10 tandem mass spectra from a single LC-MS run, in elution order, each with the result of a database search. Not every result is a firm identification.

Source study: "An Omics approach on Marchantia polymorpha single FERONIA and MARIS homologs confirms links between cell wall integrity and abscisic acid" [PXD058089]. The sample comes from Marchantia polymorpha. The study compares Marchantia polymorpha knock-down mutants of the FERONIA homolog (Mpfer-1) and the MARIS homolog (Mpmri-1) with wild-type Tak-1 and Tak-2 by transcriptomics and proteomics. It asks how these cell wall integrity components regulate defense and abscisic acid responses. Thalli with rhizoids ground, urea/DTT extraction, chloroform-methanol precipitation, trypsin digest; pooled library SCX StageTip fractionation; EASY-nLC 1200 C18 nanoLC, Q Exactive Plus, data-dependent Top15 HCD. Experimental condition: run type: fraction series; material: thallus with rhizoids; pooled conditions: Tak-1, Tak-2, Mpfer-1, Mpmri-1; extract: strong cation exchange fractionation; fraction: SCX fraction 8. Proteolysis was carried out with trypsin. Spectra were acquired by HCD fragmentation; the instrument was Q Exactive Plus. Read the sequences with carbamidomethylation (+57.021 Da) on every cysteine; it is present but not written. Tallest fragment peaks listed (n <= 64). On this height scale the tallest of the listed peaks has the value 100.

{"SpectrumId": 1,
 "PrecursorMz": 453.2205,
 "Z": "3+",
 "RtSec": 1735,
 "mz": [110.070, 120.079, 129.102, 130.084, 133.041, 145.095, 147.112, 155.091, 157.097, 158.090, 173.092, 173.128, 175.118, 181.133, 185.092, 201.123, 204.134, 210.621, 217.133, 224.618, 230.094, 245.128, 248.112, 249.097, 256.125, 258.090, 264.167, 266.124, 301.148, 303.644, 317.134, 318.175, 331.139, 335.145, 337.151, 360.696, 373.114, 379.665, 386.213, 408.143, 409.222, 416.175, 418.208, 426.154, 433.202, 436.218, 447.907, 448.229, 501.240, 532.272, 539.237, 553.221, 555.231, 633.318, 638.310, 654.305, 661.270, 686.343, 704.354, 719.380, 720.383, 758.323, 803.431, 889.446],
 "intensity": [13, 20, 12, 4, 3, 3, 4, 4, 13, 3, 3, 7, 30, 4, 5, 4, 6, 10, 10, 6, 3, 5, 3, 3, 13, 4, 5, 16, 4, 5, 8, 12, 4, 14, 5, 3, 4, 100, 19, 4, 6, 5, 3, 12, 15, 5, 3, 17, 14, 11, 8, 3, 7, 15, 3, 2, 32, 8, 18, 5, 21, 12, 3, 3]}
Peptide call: no peptide assigned

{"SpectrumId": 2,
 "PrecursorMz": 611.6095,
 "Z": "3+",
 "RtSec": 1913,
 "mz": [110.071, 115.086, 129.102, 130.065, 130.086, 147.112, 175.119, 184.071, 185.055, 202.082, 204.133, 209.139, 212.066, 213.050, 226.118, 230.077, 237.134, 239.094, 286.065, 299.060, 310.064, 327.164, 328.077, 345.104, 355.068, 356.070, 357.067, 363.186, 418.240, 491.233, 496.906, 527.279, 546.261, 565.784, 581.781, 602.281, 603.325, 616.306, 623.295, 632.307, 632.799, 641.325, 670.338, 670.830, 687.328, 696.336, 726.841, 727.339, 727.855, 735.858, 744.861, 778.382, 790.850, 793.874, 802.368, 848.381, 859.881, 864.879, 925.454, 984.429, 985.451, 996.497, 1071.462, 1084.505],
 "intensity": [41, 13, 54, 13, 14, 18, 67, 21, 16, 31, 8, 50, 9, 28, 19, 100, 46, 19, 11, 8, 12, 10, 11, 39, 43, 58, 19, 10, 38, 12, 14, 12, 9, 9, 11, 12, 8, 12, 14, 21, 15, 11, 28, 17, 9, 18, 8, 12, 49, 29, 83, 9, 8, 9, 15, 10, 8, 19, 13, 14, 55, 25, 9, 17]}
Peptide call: NDDPQTASRPW[Dioxidation]DKDR (prob. 85%); something unlisted (prob. 15%)
What each peak is: 175.119 -> y1; 418.240 -> y3; 848.381 -> y6; 546.261 -> y8^2+; 581.781 -> y9^2+; 632.307 -> y10^2+; 696.336 -> y11^2+; 744.861 -> y12^2+; 802.368 -> y13^2+; 859.881 -> y14^2+; 230.077 -> b2; 345.104 -> b3; 623.295 -> y10-H2O^2+; 687.328 -> y11-H2O^2+; 735.858 -> y12-H2O^2+; 212.066 -> b2-H2O; 213.050 -> b2-NH3; 328.077 -> b3-NH3; 202.082 -> a2; 226.118 -> internal PQ; 327.164 -> internal PQT

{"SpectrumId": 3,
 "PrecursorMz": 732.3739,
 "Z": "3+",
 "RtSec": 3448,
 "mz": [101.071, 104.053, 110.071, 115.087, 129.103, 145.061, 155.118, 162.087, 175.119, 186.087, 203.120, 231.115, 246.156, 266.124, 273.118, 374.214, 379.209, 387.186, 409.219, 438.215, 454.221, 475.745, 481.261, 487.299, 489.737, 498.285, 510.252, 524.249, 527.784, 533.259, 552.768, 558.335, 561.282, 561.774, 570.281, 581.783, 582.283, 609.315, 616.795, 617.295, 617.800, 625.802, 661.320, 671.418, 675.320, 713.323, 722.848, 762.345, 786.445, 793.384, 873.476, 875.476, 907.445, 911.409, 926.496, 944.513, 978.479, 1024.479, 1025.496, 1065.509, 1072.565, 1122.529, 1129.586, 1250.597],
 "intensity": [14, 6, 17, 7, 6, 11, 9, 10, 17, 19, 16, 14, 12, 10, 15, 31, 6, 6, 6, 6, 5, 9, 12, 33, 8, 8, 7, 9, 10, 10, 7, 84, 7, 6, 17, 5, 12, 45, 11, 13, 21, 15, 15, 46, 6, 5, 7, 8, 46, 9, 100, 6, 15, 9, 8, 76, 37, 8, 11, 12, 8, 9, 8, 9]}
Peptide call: VMIHQPSGGASGQASDIAIQAR picked at isotope +1 (prob. 99%)
What each peak is: 175.119 -> y1; 246.156 -> y2; 374.214 -> y3; 487.299 -> y4; 558.335 -> y5; 671.418 -> y6; 786.445 -> y7; 873.476 -> y8; 944.513 -> y9; 1072.565 -> y10; 1129.586 -> y11; 231.115 -> b2; 481.261 -> b4; 609.315 -> b5; 907.445 -> b9; 454.221 -> b9^2+; 978.479 -> b10; 489.737 -> b10^2+; 1065.509 -> b11; 533.259 -> b11^2+; 1122.529 -> b12; 561.774 -> b12^2+; 1250.597 -> b13; 625.802 -> b13^2+; 661.320 -> b14^2+; 762.345 -> b16^2+; 926.496 -> y9-H2O; 527.784 -> y10-H2O^2+; 524.249 -> b11-H2O^2+; 552.768 -> b12-H2O^2+; 616.795 -> b13-H2O^2+; 203.120 -> a2; 145.061 -> internal SG; 186.087 -> internal GQ; 266.124 -> internal HQ; 273.118 -> internal SGQ; 379.209 -> internal IHQ; 387.186 -> internal ASDI; 510.252 -> internal MIHQ; 101.071 -> imm. Q; 104.053 -> imm. M; 110.071 -> imm. H; 617.295 -> b13-H2O^2+ isotope

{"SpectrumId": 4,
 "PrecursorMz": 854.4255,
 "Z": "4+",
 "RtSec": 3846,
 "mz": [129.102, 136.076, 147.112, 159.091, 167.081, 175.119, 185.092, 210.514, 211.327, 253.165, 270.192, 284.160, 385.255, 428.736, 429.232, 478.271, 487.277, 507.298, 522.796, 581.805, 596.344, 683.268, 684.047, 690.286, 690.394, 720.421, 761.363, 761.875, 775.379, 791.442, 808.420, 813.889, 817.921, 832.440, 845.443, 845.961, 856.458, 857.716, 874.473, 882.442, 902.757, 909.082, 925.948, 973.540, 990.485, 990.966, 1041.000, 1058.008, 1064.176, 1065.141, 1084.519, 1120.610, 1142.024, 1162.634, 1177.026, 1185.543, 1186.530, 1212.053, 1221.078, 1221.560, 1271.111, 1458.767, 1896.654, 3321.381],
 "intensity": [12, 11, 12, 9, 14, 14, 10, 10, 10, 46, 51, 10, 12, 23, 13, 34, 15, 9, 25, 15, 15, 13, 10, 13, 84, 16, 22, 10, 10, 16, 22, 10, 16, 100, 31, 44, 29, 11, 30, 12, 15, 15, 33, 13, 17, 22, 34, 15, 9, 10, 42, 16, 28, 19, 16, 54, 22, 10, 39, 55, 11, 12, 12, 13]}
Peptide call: IRPPPEPSVASDSTESEITEEPKEPDALHQK picked at isotope +1 (prob. 99%)
What each peak is: 147.112 -> y1; 596.344 -> y5; 808.420 -> y7; 1162.634 -> y10; 581.805 -> y10^2+; 817.921 -> y14^2+; 882.442 -> y15^2+; 925.948 -> y16^2+; 990.485 -> y17^2+; 1041.000 -> y18^2+; 1084.519 -> y19^2+; 1142.024 -> y20^2+; 1185.543 -> y21^2+; 1221.078 -> y22^2+; 270.192 -> b2; 690.394 -> b6; 874.473 -> b8; 973.540 -> b9; 487.277 -> b9^2+; 522.796 -> b10^2+; 129.102 -> y1-H2O; 1177.026 -> y21-NH3^2+; 1212.053 -> y22-H2O^2+; 253.165 -> b2-NH3; 175.119 -> b3-H2O^2+; 856.458 -> b8-H2O; 428.736 -> b8-H2O^2+; 429.232 -> b8-NH3^2+; 478.271 -> b9-H2O^2+; 167.081 -> internal PS-H2O; 185.092 -> internal PS; 284.160 -> internal PSV

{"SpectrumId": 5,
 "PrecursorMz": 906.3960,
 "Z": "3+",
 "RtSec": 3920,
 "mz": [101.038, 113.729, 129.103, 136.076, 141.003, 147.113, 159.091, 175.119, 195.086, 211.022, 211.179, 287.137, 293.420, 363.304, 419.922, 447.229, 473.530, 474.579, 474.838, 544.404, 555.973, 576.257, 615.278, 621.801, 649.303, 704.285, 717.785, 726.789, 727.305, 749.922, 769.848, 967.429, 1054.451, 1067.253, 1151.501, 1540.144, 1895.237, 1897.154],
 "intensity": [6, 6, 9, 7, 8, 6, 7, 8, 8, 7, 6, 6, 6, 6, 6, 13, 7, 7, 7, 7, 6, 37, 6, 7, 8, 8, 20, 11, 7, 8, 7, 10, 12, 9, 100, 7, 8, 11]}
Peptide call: DKYAHM[Oxidation]SGWSDASIPSGNFSDGAGSR picked at isotope +1 (prob. 60%); DKYAHMSGW[Oxidation]SDASIPSGNFSDGAGSR picked at isotope +1 (prob. 25%); something unlisted (prob. 15%)
What each peak is (top candidate): 175.119 -> y1; 447.229 -> y5; 967.429 -> y10; 1054.451 -> y11; 1151.501 -> y12; 576.257 -> y12^2+; 615.278 -> b5; 726.789 -> b13^2+; 717.785 -> b13-H2O^2+; 136.076 -> imm. Y; 159.091 -> imm. W

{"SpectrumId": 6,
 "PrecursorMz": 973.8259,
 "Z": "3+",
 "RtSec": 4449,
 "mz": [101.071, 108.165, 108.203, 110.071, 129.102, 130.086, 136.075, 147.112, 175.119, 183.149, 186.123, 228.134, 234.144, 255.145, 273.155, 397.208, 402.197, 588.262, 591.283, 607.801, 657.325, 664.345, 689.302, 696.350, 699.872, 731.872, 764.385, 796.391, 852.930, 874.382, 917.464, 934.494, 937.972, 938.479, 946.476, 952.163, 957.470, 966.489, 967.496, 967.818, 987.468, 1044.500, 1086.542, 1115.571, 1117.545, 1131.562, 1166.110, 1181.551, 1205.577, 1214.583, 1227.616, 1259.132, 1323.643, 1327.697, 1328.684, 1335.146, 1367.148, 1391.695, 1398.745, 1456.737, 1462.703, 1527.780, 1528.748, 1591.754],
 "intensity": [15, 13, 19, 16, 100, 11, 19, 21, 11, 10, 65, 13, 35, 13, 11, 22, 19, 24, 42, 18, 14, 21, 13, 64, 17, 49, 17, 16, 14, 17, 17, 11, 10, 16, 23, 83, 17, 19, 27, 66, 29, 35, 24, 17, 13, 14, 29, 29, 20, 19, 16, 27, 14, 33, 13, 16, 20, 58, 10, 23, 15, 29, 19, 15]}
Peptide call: GKSEGETGQIVQIEAPIHSSNVM[Oxidation]LYSK picked at isotope +1 (prob. 99%)
What each peak is: 147.112 -> y1; 234.144 -> y2; 397.208 -> y3; 657.325 -> y5; 957.470 -> y8; 1044.500 -> y9; 1181.551 -> y10; 591.283 -> y10^2+; 1391.695 -> y12; 696.350 -> y12^2+; 731.872 -> y13^2+; 1591.754 -> y14; 796.391 -> y14^2+; 852.930 -> y15^2+; 966.489 -> y17^2+; 1115.571 -> y20^2+; 1166.110 -> y21^2+; 1259.132 -> y23^2+; 1323.643 -> y24^2+; 1367.148 -> y25^2+; 186.123 -> b2; 273.155 -> b3; 402.197 -> b4; 588.262 -> b6; 689.302 -> b7; 874.382 -> b9; 987.468 -> b10; 1086.542 -> b11; 1214.583 -> b12; 607.801 -> b12^2+; 1327.697 -> b13; 664.345 -> b13^2+; 1456.737 -> b14; 1527.780 -> b15; 764.385 -> b15^2+; 937.972 -> b18^2+; 1131.562 -> b22^2+; 129.102 -> y1-H2O; 130.086 -> y1-NH3; 699.872 -> y13-CH4SO^2+; 934.494 -> y17-CH4SO^2+; 255.145 -> b3-H2O; 967.496 -> p-H2O^3+; 967.818 -> p-NH3^3+; 228.134 -> internal VQ; 101.071 -> imm. Q; 110.071 -> imm. H; 136.075 -> imm. Y; 938.479 -> b18^2+ isotope

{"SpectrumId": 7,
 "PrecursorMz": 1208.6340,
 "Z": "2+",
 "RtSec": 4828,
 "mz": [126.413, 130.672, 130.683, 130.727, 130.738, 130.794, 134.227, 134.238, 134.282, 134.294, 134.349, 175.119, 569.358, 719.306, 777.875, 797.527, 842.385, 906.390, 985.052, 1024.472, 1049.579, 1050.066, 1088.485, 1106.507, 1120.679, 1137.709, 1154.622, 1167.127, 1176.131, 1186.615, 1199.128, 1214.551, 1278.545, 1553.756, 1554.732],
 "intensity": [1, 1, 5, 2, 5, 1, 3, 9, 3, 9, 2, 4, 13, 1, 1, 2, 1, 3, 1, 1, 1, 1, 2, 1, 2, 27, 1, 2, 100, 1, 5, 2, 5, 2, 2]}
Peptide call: STEEIM[Oxidation]QASLGDPSRPLLLSVR picked at isotope +1 (prob. 90%)
What each peak is: 175.119 -> y1; 797.527 -> y7; 1137.709 -> y10; 985.052 -> y18^2+; 1049.579 -> y19^2+; 906.390 -> b8; 1106.507 -> b10; 1278.545 -> b12; 1120.679 -> y10-NH3; 1088.485 -> b10-H2O; 1214.551 -> b12-CH4SO; 1176.131 -> p-CH4SO^2+; 1199.128 -> p-H2O^2+

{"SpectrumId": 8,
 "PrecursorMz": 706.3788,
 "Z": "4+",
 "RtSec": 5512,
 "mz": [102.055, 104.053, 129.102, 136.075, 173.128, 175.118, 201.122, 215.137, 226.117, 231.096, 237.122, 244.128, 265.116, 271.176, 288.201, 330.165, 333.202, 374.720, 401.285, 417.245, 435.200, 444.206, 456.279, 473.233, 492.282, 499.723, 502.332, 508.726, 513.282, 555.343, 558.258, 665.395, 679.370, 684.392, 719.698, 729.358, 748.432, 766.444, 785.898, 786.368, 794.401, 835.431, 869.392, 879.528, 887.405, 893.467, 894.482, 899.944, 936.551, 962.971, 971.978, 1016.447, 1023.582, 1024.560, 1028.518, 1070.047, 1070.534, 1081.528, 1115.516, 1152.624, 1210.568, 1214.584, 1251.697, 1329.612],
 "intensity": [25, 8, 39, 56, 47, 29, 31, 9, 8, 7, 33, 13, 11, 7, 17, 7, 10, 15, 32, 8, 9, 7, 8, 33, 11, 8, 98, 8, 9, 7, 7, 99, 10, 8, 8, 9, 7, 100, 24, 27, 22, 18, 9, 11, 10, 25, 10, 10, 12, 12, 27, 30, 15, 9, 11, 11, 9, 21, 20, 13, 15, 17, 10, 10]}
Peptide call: KNTEPSETEVVDKIVESGLTYTIIR picked at isotope +1 (prob. 99%)
What each peak is: 175.118 -> y1; 288.201 -> y2; 401.285 -> y3; 502.332 -> y4; 665.395 -> y5; 333.202 -> y5^2+; 766.444 -> y6; 879.528 -> y7; 936.551 -> y8; 1023.582 -> y9; 1152.624 -> y10; 1251.697 -> y11; 679.370 -> y18^3+; 473.233 -> b4; 237.122 -> b4^2+; 887.405 -> b8; 444.206 -> b8^2+; 1016.447 -> b9; 508.726 -> b9^2+; 1115.516 -> b10; 558.258 -> b10^2+; 1214.584 -> b11; 1329.612 -> b12; 729.358 -> b13^2+; 785.898 -> b14^2+; 835.431 -> b15^2+; 899.944 -> b16^2+; 971.978 -> b18^2+; 1028.518 -> b19^2+; 719.698 -> b20^3+; 271.176 -> y2-NH3; 748.432 -> y6-H2O; 374.720 -> y6-H2O^2+; 226.117 -> b2-NH3; 869.392 -> b8-H2O; 435.200 -> b8-H2O^2+; 499.723 -> b9-H2O^2+; 962.971 -> b18-H2O^2+; 1070.047 -> b20-H2O^2+; 1070.534 -> b20-NH3^2+; 215.137 -> internal LT; 231.096 -> internal TE; 244.128 -> internal DK; 265.116 -> internal TY; 330.165 -> internal TEV; 456.279 -> internal VDKI; 102.055 -> imm. E; 136.075 -> imm. Y

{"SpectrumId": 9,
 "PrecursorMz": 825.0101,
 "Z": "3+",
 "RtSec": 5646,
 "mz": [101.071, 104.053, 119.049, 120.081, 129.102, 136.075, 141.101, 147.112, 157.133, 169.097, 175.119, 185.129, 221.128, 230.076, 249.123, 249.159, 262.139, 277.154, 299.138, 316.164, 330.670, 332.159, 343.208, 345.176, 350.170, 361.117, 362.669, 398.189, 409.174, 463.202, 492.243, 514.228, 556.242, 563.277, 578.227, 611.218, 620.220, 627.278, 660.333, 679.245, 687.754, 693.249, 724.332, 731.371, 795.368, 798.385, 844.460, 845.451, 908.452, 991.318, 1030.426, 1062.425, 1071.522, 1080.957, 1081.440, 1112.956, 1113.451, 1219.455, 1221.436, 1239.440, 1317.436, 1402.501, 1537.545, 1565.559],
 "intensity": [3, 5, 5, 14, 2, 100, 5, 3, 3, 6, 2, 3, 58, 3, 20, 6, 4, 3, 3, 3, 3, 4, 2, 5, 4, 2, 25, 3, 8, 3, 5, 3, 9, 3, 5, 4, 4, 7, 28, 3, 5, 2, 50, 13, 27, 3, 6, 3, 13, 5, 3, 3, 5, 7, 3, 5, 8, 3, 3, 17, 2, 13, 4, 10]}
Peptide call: TFTFDNMMNDYYIAPAFM[Oxidation]DK with a sodium ion in place of a proton (+21.982 Da); the site is not settled (prob. 90%)
What each peak is: 147.112 -> y1; 262.139 -> y2; 409.174 -> y3; 556.242 -> y4; 627.278 -> y5; 724.332 -> y6; 362.669 -> y6^2+; 795.368 -> y7; 398.189 -> y7^2+; 908.452 -> y8; 1071.522 -> y9; 1062.425 -> y17^2+; 1112.956 -> y18^2+; 249.123 -> b2; 350.170 -> b3; 1239.440 -> b10; 1402.501 -> b11; 1565.559 -> b12; 129.102 -> y1-H2O; 345.176 -> y3-CH4SO; 492.243 -> y4-CH4SO; 563.277 -> y5-CH4SO; 660.333 -> y6-CH4SO; 330.670 -> y6-CH4SO^2+; 731.371 -> y7-CH4SO; 1030.426 -> y17-CH4SO^2+; 1080.957 -> y18-CH4SO^2+; 332.159 -> b3-H2O; 1221.436 -> b10-H2O; 221.128 -> a2; 141.101 -> internal AP-CO; 157.133 -> internal IA-CO; 169.097 -> internal AP; 185.129 -> internal IA; 230.076 -> internal DN; 249.159 -> internal YI-CO; 277.154 -> internal YI; 316.164 -> internal PAF; 361.117 -> internal DNM; 463.202 -> internal PAFM[Oxidation]; 578.227 -> internal PAFM[Oxidation]D; 104.053 -> imm. M; 120.081 -> imm. F; 136.075 -> imm. Y; 1113.451 -> y18^2+ isotope

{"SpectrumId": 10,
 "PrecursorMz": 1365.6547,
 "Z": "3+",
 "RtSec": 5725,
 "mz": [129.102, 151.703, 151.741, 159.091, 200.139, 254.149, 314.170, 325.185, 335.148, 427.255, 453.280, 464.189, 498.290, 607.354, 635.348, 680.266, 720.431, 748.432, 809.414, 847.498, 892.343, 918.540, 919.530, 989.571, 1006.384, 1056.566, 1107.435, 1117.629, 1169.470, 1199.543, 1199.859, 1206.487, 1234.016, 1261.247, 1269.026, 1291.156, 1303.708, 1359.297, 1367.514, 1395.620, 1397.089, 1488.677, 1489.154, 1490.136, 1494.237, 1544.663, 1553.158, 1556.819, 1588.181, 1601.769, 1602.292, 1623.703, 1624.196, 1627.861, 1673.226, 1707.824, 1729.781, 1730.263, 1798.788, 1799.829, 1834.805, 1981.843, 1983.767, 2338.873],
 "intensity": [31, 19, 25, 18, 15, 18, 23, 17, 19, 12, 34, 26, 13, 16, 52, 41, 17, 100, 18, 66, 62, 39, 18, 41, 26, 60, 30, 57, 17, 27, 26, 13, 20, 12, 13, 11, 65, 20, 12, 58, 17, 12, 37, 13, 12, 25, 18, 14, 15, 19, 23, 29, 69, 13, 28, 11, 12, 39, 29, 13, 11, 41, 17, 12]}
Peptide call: VVDLAHLVAAQWPGVAKPSGDPLEEFCVTNPDTDECR picked at isotope +2 (prob. 99%)
What each peak is: 335.148 -> y2; 464.189 -> y3; 680.266 -> y5; 892.343 -> y7; 1006.384 -> y8; 1107.435 -> y9; 1206.487 -> y10; 1981.843 -> y16; 1169.470 -> y20^2+; 1269.026 -> y22^2+; 1395.620 -> y25^2+; 1488.677 -> y26^2+; 1588.181 -> y28^2+; 1623.703 -> y29^2+; 1729.781 -> y31^2+; 314.170 -> b3; 427.255 -> b4; 498.290 -> b5; 635.348 -> b6; 748.432 -> b7; 847.498 -> b8; 918.540 -> b9; 989.571 -> b10; 1117.629 -> b11; 1303.708 -> b12; 1056.566 -> b21^2+; 607.354 -> a6; 1359.297 -> p-NH3^3+; 200.139 -> internal AK; 254.149 -> internal PGV; 325.185 -> internal PGVA; 453.280 -> internal PGVAK; 159.091 -> imm. W; 1624.196 -> y29^2+ isotope